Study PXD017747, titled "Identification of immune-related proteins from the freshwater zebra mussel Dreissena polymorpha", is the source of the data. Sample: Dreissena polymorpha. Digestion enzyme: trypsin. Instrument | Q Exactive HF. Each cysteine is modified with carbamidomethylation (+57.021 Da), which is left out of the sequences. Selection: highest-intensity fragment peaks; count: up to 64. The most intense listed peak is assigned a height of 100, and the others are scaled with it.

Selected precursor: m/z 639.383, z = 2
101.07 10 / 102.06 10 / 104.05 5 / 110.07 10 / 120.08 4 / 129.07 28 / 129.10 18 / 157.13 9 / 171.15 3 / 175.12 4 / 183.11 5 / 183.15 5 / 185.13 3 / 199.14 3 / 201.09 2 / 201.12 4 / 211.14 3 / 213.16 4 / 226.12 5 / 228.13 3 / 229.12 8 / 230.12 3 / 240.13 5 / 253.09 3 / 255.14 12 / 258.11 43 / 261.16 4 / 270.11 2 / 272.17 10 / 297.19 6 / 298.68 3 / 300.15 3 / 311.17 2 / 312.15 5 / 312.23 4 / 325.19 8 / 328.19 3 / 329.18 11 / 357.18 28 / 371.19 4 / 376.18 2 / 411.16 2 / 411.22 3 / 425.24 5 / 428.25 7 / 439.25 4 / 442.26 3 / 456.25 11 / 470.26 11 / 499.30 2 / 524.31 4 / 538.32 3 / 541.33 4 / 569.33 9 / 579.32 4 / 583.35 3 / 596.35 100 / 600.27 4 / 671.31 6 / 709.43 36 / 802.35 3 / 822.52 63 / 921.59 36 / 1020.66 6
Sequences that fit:
#1 GAEVVLIPAGVPR: 99%
Modified residues: none | Molecular formula: C58H100N16O16 | Share of listed intensity explained: 78% | Bond coverage: 9 of 12 | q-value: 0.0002 | From protein: Malate dehydrogenase (DPMN_015917, A0A9D4S426) | Precursor neutral mass: 1276.751 Da | Residues the ladder does not order: G1-A2, A9-V11
Assignments:
101.07 10 "a2" / 102.06 10 "Imm-E" / 104.05 5 "?" / 110.07 10 "?" / 120.08 4 "?" / 129.07 28 "b2" / 129.10 18 "?" / 157.13 9 "?" / 171.15 3 "int(VV-CO)" / 175.12 4 "y1" / 183.11 5 "?" / 183.15 5 "int(IP-CO)" / 185.13 3 "?" / 199.14 3 "int(VV)" / 201.09 2 "int(AE)" / 201.12 4 "int(EV-CO)" / 211.14 3 "int(IP)" / 213.16 4 "int(VL)" / 226.12 5 "int(PAG)" / 228.13 3 "int(AGV)" / 229.12 8 "int(EV)" / 230.12 3 "a3" / 240.13 5 "?" / 253.09 3 "?" / 255.14 12 "y2-NH3" / 258.11 43 "b3" / 261.16 4 "?" / 270.11 2 "?" / 272.17 10 "y2" / 297.19 6 "?" / 298.68 3 "y6^2" / 300.15 3 "int(AEV)" / 311.17 2 "?" / 312.15 5 "?" / 312.23 4 "int(VVL)" / 325.19 8 "int(PAGV)" / 328.19 3 "int(EVV)" / 329.18 11 "a4" / 357.18 28 "b4" / 371.19 4 "?" / 376.18 2 "?" / 411.16 2 "?" / 411.22 3 "?" / 425.24 5 "?" / 428.25 7 "a5" / 439.25 4 "?" / 442.26 3 "?" / 456.25 11 "b5" / 470.26 11 "?" / 499.30 2 "y5" / 524.31 4 "?" / 538.32 3 "?" / 541.33 4 "a6" / 569.33 9 "b6" / 579.32 4 "y6-NH3" / 583.35 3 "?" / 596.35 100 "y6" / 600.27 4 "?" / 671.31 6 "?" / 709.43 36 "y7" / 802.35 3 "?" / 822.52 63 "y8" / 921.59 36 "y9" / 1020.66 6 "y10"